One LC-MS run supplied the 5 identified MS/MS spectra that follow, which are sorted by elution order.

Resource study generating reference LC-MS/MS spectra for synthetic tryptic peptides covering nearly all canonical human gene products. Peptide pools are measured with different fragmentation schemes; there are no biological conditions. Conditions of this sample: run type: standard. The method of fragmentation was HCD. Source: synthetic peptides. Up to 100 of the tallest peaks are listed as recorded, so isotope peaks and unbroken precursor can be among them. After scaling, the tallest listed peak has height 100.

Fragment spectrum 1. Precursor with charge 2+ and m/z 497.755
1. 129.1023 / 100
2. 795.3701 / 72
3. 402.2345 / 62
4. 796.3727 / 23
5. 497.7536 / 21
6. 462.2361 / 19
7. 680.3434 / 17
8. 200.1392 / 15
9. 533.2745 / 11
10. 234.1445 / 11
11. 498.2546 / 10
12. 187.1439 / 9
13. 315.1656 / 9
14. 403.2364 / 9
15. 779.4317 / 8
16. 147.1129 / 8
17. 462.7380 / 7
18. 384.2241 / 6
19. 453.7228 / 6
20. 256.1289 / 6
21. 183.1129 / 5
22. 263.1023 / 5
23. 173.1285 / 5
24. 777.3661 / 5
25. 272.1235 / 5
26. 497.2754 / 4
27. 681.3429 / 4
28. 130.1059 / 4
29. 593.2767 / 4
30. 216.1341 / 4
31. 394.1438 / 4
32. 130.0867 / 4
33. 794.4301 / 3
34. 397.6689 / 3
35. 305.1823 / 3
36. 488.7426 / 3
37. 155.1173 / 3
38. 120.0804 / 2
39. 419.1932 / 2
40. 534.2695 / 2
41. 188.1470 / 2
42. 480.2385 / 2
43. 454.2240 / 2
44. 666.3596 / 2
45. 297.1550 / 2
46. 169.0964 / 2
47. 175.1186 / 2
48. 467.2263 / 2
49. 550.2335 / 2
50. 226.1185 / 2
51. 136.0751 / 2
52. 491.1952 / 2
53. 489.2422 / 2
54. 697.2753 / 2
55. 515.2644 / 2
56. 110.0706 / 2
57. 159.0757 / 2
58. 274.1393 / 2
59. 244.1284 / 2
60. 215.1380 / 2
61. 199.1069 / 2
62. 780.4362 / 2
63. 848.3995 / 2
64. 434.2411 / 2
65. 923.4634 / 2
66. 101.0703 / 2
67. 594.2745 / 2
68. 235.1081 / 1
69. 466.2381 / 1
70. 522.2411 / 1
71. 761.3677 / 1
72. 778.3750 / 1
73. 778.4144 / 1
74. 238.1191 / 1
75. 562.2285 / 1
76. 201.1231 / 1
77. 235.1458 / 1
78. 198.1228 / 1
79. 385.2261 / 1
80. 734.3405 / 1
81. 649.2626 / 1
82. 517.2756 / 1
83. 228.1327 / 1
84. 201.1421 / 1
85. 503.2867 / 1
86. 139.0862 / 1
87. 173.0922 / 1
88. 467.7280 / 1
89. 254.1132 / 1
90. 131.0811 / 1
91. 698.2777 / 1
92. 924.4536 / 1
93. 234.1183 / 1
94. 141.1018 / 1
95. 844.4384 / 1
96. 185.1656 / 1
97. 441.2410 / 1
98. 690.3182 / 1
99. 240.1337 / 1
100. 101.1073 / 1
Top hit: AKDFMPASK [very high]
Modifications: none; Intensity explained: 81%; Residues the ladder does not order: none
Assignments: 147.1129: y1; 234.1445: y2; 305.1823: y3; 402.2345: y4; 533.2745: y5; 680.3434: y6; 795.3701: y7; 923.4634: y8; 200.1392: b2; 315.1656: b3; 462.2361: b4; 593.2767: b5; 761.3677: b7; 848.3995: b8; 129.1023: y1-H2O; 130.0867: y1-NH3; 216.1341: y2-H2O; 384.2241: y4-H2O; 515.2644: y5-H2O; 777.3661: y7-H2O; 453.7228: y8-NH3++; 183.1129: b2-NH3; 297.1550: b3-H2O; 434.2411: a4; 497.7536: precursor++; 131.0811: int(AS-CO); 141.1018: int(PA-CO); 159.0757: int(AS); 169.0964: int(PA); 235.1081: int(DF-CO); 238.1191: int(PAS-H2O); 244.1284: int(KD); 256.1289: int(PAS); 263.1023: int(DF); 394.1438: int(DFM); 491.1952: int(DFMP); 522.2411: int(KDFM); 101.1073: immonium K; 120.0804: immonium F; 130.1059: y1-H2O M+1; 201.1421: b2 M+1; 235.1458: y2 M+1; 385.2261: y4-H2O M+1; 403.2364: y4 M+1; 454.2240: y8-NH3++ M+1; 498.2546: precursor++ M+1; 594.2745: b5 M+1; 681.3429: y6 M+1; 778.3750: y7-H2O M+1; 796.3727: y7 M+1

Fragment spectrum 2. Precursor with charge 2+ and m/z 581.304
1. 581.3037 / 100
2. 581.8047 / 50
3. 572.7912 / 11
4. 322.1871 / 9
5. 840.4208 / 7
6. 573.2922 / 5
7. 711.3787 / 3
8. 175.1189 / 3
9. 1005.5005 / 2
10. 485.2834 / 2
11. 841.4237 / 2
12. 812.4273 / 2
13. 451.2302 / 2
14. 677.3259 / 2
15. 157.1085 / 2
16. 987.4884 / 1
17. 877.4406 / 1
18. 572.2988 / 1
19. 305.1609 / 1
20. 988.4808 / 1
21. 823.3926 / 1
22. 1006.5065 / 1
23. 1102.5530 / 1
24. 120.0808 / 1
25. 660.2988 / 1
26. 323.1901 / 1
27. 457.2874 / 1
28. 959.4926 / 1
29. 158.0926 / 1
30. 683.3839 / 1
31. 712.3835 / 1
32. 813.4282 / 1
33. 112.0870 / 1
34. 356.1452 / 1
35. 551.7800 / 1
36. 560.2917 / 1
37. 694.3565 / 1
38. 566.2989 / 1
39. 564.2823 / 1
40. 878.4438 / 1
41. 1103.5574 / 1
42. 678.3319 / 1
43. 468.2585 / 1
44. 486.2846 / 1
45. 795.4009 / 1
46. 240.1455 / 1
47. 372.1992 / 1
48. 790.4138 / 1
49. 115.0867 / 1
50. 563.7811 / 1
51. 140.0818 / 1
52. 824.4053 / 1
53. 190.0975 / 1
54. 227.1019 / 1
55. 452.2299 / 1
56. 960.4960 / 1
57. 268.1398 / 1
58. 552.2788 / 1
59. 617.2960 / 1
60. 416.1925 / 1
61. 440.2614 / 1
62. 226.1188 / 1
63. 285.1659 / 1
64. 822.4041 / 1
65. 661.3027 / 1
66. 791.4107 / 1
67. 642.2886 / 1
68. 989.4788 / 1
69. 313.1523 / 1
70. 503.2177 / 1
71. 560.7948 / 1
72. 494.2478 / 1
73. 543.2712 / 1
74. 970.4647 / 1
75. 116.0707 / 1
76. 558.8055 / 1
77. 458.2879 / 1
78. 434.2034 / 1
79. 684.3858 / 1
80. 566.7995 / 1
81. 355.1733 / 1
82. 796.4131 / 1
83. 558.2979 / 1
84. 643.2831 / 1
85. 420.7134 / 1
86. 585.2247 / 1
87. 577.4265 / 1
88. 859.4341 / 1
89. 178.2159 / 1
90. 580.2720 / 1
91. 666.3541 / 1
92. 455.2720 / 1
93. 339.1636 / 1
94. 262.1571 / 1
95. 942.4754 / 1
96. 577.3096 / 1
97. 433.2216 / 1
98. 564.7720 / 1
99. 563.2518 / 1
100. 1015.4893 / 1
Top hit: RQSIPEEFR [very high]
Modifications: none; Intensity explained: 96%; Residues the ladder does not order: P5-E6
Assignments: 175.1189: y1; 322.1871: y2; 451.2302: y3; 677.3259: y5; 339.1636: y5++; 790.4138: y6; 877.4406: y7; 1005.5005: y8; 285.1659: b2; 372.1992: b3; 485.2834: b4; 711.3787: b6; 840.4208: b7; 420.7134: b7++; 987.4884: b8; 494.2478: b8++; 157.1085: y1-H2O; 158.0926: y1-NH3; 305.1609: y2-NH3; 433.2216: y3-H2O; 434.2034: y3-NH3; 563.2518: y4-NH3; 660.2988: y5-NH3; 859.4341: y7-H2O; 268.1398: b2-NH3; 355.1733: b3-NH3; 468.2585: b4-NH3; 694.3565: b6-NH3; 822.4041: b7-H2O; 823.3926: b7-NH3; 970.4647: b8-NH3; 457.2874: a4; 683.3839: a6; 812.4273: a7; 959.4926: a8; 572.2988: precursor-H2O++; 572.7912: precursor-NH3++; 581.3037: precursor++; 227.1019: int(PE); 356.1452: int(PEE); 112.0870: immonium R-NH3; 120.0808: immonium F; 323.1901: y2 M+1; 452.2299: y3 M+1; 458.2879: a4 M+1; 486.2846: b4 M+1; 573.2922: precursor-NH3++ M+1; 581.8047: precursor++ M+1; 661.3027: y5-NH3 M+1; 678.3319: y5 M+1; 684.3858: a6 M+1; 712.3835: b6 M+1; 791.4107: y6 M+1; 813.4282: a7 M+1; 841.4237: b7 M+1; 878.4438: y7 M+1; 960.4960: a8 M+1; 1006.5065: y8 M+1

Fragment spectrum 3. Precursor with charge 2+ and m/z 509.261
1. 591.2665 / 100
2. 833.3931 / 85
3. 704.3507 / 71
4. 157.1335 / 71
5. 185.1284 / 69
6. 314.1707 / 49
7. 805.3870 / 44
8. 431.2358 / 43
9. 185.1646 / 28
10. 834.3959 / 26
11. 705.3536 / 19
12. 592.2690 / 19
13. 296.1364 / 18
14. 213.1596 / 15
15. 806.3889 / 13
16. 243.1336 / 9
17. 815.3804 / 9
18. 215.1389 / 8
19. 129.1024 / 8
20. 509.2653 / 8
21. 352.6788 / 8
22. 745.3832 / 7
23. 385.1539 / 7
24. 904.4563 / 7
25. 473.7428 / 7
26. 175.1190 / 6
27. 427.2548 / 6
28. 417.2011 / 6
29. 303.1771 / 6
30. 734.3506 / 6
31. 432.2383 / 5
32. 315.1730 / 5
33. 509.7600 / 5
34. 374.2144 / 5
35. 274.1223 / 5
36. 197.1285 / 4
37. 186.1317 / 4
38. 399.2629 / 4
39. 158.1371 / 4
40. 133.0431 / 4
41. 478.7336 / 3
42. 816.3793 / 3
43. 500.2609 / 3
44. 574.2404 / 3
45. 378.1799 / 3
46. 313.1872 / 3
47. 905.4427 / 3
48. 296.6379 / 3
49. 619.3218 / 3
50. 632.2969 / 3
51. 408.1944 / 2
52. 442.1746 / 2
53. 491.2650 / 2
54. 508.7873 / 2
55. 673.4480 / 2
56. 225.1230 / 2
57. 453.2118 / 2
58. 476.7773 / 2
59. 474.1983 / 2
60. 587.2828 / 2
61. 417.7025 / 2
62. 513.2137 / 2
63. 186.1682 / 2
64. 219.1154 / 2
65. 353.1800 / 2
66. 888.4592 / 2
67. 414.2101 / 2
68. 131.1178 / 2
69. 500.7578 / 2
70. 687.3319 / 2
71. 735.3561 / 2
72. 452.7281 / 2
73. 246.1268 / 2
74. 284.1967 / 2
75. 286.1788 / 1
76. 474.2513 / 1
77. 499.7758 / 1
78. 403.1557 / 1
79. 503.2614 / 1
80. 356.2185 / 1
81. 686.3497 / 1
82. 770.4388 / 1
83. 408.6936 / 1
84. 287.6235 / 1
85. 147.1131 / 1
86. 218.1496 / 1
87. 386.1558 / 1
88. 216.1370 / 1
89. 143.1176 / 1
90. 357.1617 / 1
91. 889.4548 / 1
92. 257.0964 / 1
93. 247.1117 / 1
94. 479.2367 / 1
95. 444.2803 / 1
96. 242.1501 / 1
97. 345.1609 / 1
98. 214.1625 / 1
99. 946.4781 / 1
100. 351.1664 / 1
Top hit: ALEIC[+57.0215]GAQR [very high]
Modifications: carbamidomethylation on C5; Intensity explained: 76%; Residues the ladder does not order: none
Assignments: 175.1190: y1; 303.1771: y2; 374.2144: y3; 431.2358: y4; 591.2665: y5; 296.1364: y5++; 704.3507: y6; 352.6788: y6++; 833.3931: y7; 417.2011: y7++; 946.4781: y8; 473.7428: y8++; 185.1284: b2; 314.1707: b3; 427.2548: b4; 587.2828: b5; 414.2101: y4-NH3; 574.2404: y5-NH3; 287.6235: y5-NH3++; 815.3804: y7-H2O; 408.1944: y7-H2O++; 157.1335: a2; 286.1788: a3; 399.2629: a4; 500.2609: precursor-H2O++; 215.1389: int(LE-CO); 225.1230: int(LE-H2O); 243.1336: int(LE); 246.1268: int(IC[+57.0215]-CO); 274.1223: int(IC[+57.0215]); 356.2185: int(LEI); 133.0431: immonium C(cam); 158.1371: a2 M+1; 186.1317: b2 M+1; 296.6379: y5++ M+1; 315.1730: b3 M+1; 353.1800: y6++ M+1; 408.6936: y7-H2O++ M+1; 417.7025: y7++ M+1; 432.2383: y4 M+1; 500.7578: precursor-H2O++ M+1; 592.2690: y5 M+1; 705.3536: y6 M+1; 816.3793: y7-H2O M+1; 834.3959: y7 M+1
Apparently also in the isolation window: IVADQLC[+57.0215]AK, 2+, precursor 509.27. Ions: 147.1131: y1; 213.1596: b2; 218.1496: y2; 284.1967: b3; 378.1799: y3; 491.2650: y4; 619.3218: y5; 734.3506: y6; 805.3870: y7; 904.4563: y8

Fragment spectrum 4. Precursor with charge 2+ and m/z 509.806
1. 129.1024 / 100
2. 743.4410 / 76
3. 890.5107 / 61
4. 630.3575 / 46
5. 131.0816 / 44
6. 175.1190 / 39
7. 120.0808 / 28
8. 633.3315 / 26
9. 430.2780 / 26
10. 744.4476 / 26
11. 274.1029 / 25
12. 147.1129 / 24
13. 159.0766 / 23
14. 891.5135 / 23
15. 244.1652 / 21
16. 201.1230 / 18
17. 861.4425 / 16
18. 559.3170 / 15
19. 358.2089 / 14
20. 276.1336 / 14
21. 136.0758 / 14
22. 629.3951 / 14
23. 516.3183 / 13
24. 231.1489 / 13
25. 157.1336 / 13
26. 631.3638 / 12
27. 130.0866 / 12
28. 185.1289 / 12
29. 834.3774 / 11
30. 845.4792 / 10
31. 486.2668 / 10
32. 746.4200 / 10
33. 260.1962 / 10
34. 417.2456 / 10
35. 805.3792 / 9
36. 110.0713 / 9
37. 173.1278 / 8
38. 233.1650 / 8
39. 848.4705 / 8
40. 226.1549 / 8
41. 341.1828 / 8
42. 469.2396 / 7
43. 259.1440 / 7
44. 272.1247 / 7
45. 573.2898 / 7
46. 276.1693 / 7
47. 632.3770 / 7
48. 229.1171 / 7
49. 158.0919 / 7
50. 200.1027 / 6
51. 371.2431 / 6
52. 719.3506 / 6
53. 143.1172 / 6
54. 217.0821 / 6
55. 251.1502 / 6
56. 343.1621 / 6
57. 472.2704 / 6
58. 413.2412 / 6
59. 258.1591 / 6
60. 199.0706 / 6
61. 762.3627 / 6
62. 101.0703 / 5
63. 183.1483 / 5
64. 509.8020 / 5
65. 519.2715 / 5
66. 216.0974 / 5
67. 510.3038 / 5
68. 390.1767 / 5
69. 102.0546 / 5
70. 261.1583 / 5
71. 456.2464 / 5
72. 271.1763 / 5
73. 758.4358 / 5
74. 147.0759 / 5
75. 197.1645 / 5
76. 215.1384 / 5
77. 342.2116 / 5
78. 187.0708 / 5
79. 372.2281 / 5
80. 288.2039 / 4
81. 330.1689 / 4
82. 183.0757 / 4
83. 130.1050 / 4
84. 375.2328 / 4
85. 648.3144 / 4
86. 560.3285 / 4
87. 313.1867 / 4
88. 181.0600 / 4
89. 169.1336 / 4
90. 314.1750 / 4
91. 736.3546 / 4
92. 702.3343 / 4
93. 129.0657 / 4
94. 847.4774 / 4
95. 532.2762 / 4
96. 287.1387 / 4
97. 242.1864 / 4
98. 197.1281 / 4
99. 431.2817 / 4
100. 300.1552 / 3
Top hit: KFLAEAAIR [very high]
Modifications: none; Intensity explained: 36%; Residues the ladder does not order: none
Assignments: 175.1190: y1; 288.2039: y2; 430.2780: y4; 559.3170: y5; 630.3575: y6; 743.4410: y7; 372.2281: y7++; 890.5107: y8; 276.1693: b2; 158.0919: y1-NH3; 271.1763: y2-NH3; 342.2116: y3-NH3; 258.1591: b2-H2O; 259.1440: b2-NH3; 371.2431: b3-H2O; 272.1247: int(AEA); 343.1621: int(AEAA); 102.0546: immonium E; 120.0808: immonium F; 431.2817: y4 M+1; 631.3638: y6 M+1; 744.4476: y7 M+1; 891.5135: y8 M+1

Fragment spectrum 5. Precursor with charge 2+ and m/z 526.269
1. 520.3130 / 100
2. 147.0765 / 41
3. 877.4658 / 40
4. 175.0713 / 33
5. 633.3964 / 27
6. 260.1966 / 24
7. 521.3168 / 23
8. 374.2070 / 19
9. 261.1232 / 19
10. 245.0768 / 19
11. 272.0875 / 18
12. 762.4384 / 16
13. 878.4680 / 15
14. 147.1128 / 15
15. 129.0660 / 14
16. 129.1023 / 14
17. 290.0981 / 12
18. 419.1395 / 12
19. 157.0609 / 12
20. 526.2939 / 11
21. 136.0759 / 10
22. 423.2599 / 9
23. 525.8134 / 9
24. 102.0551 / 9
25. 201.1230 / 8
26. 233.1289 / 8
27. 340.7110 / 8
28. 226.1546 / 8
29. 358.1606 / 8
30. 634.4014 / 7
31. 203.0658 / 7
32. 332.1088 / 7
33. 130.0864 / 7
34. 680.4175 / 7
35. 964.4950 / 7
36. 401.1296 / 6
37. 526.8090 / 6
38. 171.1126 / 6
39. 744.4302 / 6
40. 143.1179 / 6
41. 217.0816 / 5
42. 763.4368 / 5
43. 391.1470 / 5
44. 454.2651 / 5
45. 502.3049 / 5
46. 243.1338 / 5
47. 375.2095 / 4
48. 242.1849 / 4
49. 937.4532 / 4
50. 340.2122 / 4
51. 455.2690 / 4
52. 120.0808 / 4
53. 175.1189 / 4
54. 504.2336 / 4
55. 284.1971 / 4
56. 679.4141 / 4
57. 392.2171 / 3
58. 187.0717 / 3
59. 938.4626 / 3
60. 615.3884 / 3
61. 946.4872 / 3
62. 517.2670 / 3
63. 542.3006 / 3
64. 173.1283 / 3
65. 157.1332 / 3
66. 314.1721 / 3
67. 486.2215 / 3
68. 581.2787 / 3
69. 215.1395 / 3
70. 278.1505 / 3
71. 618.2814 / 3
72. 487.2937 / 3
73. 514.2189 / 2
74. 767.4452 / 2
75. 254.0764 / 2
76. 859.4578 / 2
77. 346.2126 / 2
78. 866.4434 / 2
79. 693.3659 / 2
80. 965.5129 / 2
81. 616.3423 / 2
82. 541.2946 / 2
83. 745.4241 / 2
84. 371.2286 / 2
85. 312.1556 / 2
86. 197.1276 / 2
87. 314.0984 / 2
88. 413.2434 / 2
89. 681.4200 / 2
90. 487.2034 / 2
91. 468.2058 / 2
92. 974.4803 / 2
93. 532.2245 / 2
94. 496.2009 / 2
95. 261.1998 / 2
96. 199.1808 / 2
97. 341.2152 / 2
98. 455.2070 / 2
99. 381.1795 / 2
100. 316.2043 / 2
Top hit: SSDELPYLK [very high]
Modifications: none; Intensity explained: 76%; Residues the ladder does not order: none
Assignments: 147.1128: y1; 260.1966: y2; 423.2599: y3; 520.3130: y4; 633.3964: y5; 762.4384: y6; 877.4658: y7; 964.4950: y8; 175.0713: b2; 290.0981: b3; 419.1395: b4; 532.2245: b5; 129.1023: y1-H2O; 130.0864: y1-NH3; 242.1849: y2-H2O; 502.3049: y4-H2O; 744.4302: y6-H2O; 859.4578: y7-H2O; 946.4872: y8-H2O; 157.0609: b2-H2O; 272.0875: b3-H2O; 401.1296: b4-H2O; 514.2189: b5-H2O; 147.0765: a2; 391.1470: a4; 504.2336: a5; 517.2670: precursor-H2O++; 203.0658: int(SD); 215.1395: int(EL-CO); 217.0816: int(DE-CO); 233.1289: int(PY-CO); 243.1338: int(EL); 245.0768: int(DE); 261.1232: int(PY); 314.0984: int(SDE-H2O); 332.1088: int(SDE); 358.1606: int(DEL); 374.2070: int(LPY); 487.2937: int(LPYL); 102.0551: immonium E; 136.0759: immonium Y; 261.1998: y2 M+1; 375.2095: int(LPY) M+1; 521.3168: y4 M+1; 634.4014: y5 M+1; 763.4368: y6 M+1; 878.4680: y7 M+1